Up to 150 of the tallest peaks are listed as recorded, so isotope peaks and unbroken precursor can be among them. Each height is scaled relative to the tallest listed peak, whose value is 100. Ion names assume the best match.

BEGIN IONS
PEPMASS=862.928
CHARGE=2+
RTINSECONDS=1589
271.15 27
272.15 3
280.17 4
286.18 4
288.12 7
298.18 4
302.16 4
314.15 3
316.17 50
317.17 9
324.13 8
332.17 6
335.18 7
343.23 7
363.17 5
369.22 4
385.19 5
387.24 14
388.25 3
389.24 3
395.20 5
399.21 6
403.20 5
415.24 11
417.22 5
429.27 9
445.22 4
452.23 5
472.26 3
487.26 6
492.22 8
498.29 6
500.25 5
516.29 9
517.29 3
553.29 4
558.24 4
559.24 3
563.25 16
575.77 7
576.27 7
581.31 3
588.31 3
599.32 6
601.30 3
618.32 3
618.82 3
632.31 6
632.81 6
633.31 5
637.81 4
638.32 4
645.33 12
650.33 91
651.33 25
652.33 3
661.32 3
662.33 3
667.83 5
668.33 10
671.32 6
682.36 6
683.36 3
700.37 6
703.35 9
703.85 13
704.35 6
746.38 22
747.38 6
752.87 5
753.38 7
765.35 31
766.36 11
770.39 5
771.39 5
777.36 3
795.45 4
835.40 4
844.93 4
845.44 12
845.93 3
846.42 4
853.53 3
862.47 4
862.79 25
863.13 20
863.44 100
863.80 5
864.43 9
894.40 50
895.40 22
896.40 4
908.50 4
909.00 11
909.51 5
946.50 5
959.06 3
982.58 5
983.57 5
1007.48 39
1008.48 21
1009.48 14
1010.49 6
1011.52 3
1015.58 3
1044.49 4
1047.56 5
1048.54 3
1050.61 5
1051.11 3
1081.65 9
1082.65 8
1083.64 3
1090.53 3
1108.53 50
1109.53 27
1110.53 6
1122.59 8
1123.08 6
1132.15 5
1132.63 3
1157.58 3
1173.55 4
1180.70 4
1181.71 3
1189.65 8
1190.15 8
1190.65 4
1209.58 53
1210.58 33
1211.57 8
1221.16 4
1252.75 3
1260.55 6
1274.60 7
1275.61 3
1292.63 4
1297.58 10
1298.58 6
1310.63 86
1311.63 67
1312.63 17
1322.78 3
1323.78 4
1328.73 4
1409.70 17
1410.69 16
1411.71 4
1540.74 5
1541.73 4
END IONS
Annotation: 302.16 internal AMV, 314.15 internal MVT-18, 316.17 b3, 317.17 b3+i, 332.17 internal MVT, 387.24 a4, 388.25 a4+i, 395.20 y3, 403.20 internal AMVT, 415.24 b4, 452.23 y4, 516.29 b5, 517.29 b5+i, 599.32 b6-18, 632.31 y6-18, 650.33 y6, 651.33 y6+i, 652.33 y6+2i, 700.37 b7-18, 765.35 y7, 766.36 y7+i, 894.40 y8, 895.40 y8+i, 896.40 y8+2i, 1007.48 y9, 1008.48 y9+i, 1009.48 y9+2i, 1010.49 y9+3i, 1090.53 y10-18, 1108.53 y10, 1109.53 y10+i, 1110.53 y10+2i, 1209.58 y11, 1210.58 y11+i, 1211.57 y11+2i, 1310.63 y12, 1311.63 y12+i, 1312.63 y12+2i, 1409.70 y13, 1410.69 y13+i, 1540.74 y14, 1541.73 y14+i
Proposed sequence: LAMVTTTLEDPTGYGR
Probability: 0.99
Modifications: none | Chemical formula: C74H121N19O26S | Calculated mass: 1723.8451 Da | Matched intensity: 54% | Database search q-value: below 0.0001 | Source protein: Bifunctional protein GlmU (glmU, Q1DCI1) | Position in protein: 131-146 | Organism: Myxococcus xanthus | Stretches of unproven order: L1-A2, P11-T12, Y14-R16
Likely co-fragmented peptide: AHDYALVHQDIAAVVEASRPVPVK [z=3] - 324.13 b3, 343.23 y3, 671.32 b6, 770.39 b7, 853.53 y8, 1322.78 y13

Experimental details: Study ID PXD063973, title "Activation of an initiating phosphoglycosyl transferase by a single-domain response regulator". Sample source (organism): Myxococcus xanthus DK 1622. Sample details: strain: DK1622 background; material: cells. Digest: trypsin. Peptides were fragmented with HCD and the spectra were recorded on Orbitrap Exploris 480.